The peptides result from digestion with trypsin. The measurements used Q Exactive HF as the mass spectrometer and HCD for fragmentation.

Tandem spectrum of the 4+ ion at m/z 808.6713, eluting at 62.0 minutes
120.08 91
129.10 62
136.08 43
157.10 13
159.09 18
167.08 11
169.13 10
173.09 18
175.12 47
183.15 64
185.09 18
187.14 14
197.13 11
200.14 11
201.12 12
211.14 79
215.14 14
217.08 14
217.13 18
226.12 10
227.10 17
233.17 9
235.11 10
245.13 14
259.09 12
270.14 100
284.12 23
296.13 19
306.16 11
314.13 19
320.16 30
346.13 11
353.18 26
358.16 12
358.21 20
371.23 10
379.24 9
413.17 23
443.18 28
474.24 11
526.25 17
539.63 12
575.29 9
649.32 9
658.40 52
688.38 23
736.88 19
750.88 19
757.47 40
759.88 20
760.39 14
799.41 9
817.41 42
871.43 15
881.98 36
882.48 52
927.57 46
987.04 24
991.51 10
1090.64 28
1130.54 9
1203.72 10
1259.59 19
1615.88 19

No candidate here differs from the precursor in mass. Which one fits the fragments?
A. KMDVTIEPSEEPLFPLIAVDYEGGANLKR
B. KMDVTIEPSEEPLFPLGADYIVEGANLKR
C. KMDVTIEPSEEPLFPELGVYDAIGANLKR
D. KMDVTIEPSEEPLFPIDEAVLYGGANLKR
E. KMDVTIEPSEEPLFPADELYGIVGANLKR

The peptide is KMDVTIEPSEEPLFPADELYGIVGANLKR (E). Matched fragment ions of the b and y series: 13 for A, 12 for B, 12 for C, 14 for D and 17 for E.

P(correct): 0.99
Ion assignments: 120.08 is imm(F); 882.48 is y16++ isotope; 658.40 is y6; 175.12 is y1; 927.57 is y9; 136.08 is imm(Y); 817.41 is b7; 757.47 is y7; 881.98 is y16++; 1090.64 is y10; 443.18 is internal-EPSE; 987.04 is y18++; 688.38 is b6; 284.12 is internal-PAD; 413.17 is internal-PADE; 358.21 is internal-PLF; 1259.59 is b11; 1615.88 is y15; 296.13 is internal-EPS-H2O; 314.13 is internal-EPS; 526.25 is internal-PADEL; 358.16 is internal-DEL; 474.24 is b4; 346.13 is internal-SEE; 200.14 is y3-NH3++; 1203.72 is y11; 991.51 is y27+++; 1130.54 is b10; 799.41 is b7-H2O; 379.24 is y7++; 575.29 is b5